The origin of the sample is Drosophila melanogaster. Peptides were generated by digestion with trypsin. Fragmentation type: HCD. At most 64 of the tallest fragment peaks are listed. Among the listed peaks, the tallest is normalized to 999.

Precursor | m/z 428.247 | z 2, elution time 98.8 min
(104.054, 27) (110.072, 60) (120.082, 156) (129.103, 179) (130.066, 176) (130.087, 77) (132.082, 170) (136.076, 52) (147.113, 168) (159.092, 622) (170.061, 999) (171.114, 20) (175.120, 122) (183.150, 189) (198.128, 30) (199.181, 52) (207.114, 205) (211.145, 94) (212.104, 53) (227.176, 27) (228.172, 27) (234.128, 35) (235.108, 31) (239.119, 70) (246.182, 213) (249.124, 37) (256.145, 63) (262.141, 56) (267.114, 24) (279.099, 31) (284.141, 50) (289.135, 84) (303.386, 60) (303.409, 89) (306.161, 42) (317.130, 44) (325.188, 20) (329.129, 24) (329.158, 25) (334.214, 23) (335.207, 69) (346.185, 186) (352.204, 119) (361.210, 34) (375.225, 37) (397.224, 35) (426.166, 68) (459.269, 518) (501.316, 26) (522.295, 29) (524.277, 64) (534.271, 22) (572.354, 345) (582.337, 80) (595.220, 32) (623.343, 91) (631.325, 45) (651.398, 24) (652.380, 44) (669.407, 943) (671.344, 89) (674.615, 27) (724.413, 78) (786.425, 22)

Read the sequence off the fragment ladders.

The precursor's neutral mass is 854.479 Da, given m/z 428.247 and charge 2+.

y ladder from the C-terminus, baseline water + proton = 19.018:
y1 175.120: +156.102 = R
y3 346.185: +171.065 = possibly G + N (order not shown)
y4 459.269: +113.084 = L/I
y5 572.354: +113.085 = L/I
y6 669.407: +97.053 = P
Gap between the last y ion and the whole peptide (MH+): 186.08 = W

Take a proton (1.007) as the start and read the b series from the N-terminus:
b2 284.141: +283.134 = possibly P + W (order not shown)
b3 397.224: +113.083 = L/I

Reading, N- to C-terminus: WPLL<171.065>R (unresolved stretches are given as masses). L = Leu or Ile.

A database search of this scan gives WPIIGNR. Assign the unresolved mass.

GN weighs 171.064, for the gap of 171.065.
Its calculated mass is 854.476 Da, and the precursor gives 854.479.

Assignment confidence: high
Annotation:
- imm(W), 159.092
- internal IG, 171.114
- y1, 175.120
- internal PI-CO, 183.150
- internal II-CO, 199.181
- internal PI, 211.145
- internal II, 227.176
- a2, 256.145
- b2, 284.141
- y3-NH3, 329.158
- y6++, 335.207
- y3, 346.185
- b3, 397.224
- y4, 459.269
- y5, 572.354
- y6-NH3, 652.380
- y6, 669.407